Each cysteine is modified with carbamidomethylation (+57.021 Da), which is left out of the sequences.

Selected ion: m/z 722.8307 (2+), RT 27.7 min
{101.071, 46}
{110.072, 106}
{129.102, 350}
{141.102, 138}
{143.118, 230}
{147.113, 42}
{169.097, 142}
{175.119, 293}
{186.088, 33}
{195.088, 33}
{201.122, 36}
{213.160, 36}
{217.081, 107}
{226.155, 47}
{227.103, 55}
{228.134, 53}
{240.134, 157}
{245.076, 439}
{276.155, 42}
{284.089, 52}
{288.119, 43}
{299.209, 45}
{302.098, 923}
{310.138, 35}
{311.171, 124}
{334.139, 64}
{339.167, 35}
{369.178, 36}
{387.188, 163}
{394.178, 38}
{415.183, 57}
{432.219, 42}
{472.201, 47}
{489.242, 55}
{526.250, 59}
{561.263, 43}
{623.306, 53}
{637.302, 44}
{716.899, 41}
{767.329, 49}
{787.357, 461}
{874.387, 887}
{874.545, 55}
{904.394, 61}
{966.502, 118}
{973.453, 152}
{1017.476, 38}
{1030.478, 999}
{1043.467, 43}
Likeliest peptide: DEGIGVSPEEQER (confidence 99%)
Formula: C58H93N17O26; Theoretical neutral mass: 1443.6478 Da; Precursor error: -0.6 ppm; Share of listed intensity explained: 67%; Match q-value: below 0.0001; Residues whose order the peaks leave open: D1-E2, P8-E9, Q11-E12
Annotated peaks: 101.071 Q immonium; 175.119 y1; 217.081 a2; 227.103 internal-PE; 228.134 internal-GIG; 245.076 b2; 284.089 b3-H2O; 302.098 b3; 387.188 a4; 394.178 y6^2+; 415.183 b4; 432.219 y3; 472.201 b5; 561.263 y4; 787.357 y6; 874.387 y7; 973.453 y8; 1030.478 y9

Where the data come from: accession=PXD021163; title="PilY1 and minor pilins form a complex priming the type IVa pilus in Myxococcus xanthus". Derived from Myxococcus xanthus DK 1622. Experimental condition: strain: DK1622 derivative. Protease used: trypsin. Instrument: Q Exactive.